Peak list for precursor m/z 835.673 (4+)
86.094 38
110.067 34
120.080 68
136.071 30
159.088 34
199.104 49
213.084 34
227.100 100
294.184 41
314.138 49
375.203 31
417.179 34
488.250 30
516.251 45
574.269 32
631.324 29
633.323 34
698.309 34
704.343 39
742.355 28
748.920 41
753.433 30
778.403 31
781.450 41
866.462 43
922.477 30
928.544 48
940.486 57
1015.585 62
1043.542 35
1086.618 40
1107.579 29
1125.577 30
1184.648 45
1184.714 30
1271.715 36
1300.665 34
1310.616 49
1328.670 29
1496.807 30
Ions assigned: 294.18 = y_2+ +FK; 928.54 = y_7+; 1015.59 = y_8+ +S; 1086.62 = y_9+ +A; 1496.81 = y_13+; 940.49 = b_7+; 1328.67 = b_10+ +TTW; 1300.67 = a_10+; 314.14 = PES internal; 516.25 = PDFGV internal
Peptide call: EILHFHYTTWPDFGVPESPASFLNFLFK (tentative, 60%)
Measured neutral mass: 3338.663 Da

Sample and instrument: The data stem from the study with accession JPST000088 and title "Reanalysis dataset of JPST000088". The sample derives from Homo sapiens. Protease: trypsin. The measurements were made on TripleTOF 5600.